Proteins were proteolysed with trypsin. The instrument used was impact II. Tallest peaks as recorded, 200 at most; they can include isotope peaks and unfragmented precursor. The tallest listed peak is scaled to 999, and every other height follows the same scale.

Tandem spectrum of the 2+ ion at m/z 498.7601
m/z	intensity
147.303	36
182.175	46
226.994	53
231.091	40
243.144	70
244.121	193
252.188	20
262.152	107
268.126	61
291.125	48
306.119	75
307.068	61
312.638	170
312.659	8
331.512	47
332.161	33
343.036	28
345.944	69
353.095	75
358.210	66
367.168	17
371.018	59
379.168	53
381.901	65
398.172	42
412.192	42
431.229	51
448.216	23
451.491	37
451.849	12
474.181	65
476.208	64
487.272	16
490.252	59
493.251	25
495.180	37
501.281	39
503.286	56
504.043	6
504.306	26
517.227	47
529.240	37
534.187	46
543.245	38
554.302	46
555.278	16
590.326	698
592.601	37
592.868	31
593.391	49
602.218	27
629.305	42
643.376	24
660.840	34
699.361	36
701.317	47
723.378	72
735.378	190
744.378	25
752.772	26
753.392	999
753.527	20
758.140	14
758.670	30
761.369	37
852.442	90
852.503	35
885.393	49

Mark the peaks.
262.152 (y2 +SR); 503.286 (y4 +QI); 590.326 (y5 +S); 753.392 (y6 +Y); 852.442 (y7 +V); 735.378 (b7); 358.210 (y3-NH3); 243.144 (y4-H2O++); 476.208 (b5-H2O); 490.252 (parent-NH3++)

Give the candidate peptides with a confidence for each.
SGVYSQISR [0.95]

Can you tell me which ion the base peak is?
m/z 753.392 represents y6, namely the last 6 residues (YSQISR), charge 1+.